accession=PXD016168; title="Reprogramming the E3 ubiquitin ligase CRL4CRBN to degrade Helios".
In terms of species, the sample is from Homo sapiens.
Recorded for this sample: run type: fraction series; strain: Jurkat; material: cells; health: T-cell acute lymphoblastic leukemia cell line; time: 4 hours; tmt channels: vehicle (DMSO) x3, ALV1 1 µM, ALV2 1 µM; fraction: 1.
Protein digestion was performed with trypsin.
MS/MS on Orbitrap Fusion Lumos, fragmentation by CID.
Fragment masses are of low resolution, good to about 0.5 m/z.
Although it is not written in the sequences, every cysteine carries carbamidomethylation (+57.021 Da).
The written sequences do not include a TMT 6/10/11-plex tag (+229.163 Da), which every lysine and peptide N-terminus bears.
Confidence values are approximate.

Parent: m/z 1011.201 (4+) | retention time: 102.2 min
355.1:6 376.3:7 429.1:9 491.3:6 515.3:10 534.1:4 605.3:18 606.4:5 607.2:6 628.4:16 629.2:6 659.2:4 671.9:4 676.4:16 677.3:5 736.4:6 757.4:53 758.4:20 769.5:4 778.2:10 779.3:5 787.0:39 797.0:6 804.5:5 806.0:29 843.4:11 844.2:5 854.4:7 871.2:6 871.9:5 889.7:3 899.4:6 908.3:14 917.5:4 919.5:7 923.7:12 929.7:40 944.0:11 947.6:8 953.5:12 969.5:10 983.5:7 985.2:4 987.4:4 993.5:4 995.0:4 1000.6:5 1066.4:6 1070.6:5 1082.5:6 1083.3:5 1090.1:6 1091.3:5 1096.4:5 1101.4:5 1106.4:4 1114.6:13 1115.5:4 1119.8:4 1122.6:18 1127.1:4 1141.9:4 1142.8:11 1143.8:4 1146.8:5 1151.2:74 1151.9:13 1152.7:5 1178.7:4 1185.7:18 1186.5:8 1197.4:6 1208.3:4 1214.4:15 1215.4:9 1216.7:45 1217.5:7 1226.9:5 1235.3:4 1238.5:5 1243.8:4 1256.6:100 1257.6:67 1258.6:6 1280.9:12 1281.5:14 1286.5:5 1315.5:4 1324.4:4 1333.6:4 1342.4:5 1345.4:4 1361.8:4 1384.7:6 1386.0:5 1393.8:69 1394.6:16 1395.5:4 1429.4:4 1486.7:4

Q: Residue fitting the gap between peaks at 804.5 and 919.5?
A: With a residue mass of 115.0, aspartate (D) matches the gap of 115.0.

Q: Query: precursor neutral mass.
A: That works out to 4040.775 Da: (m/z − 1.00728) × 4.

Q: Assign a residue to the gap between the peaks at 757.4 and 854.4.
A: The interval measures 97.0 and matches proline (P), residue mass 97.1.

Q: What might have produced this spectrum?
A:
  EGVIEPDTDAPQEMGDENAEITEEM(+15.99)M(+15.99)DQANDK (0.99)

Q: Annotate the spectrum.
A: y1+ at 376.3, y2+ at 491.3, b3+ at 515.3, y3+ at 605.3, y3+ iso1 at 606.4, b4+ at 628.4, b4+ iso1 at 629.2, y4+ at 676.4, y4+ iso1 at 677.3, b5+ at 757.4, b5+ iso1 at 758.4, y11++ at 787.0, y5+ at 804.5, b13++ at 806.0, y12++ at 843.4, b6+ at 854.4, y6+ at 919.5, b7+ at 969.5, y7+ at 1066.4, b8+ at 1070.6, b19++ at 1114.6, y17++ at 1122.6, y18++ at 1151.2, b9+ at 1185.7, b9+ iso1 at 1186.5, y19++ at 1216.7, b10+ at 1256.6, b10+ iso1 at 1257.6, y20++ at 1281.5, y22++ at 1393.8, y24++ at 1486.7

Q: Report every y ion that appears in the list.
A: y1, y2, y3, y4, y5, y6, y7, y11, y12, y17, y18, y19, y20, y22 and y24.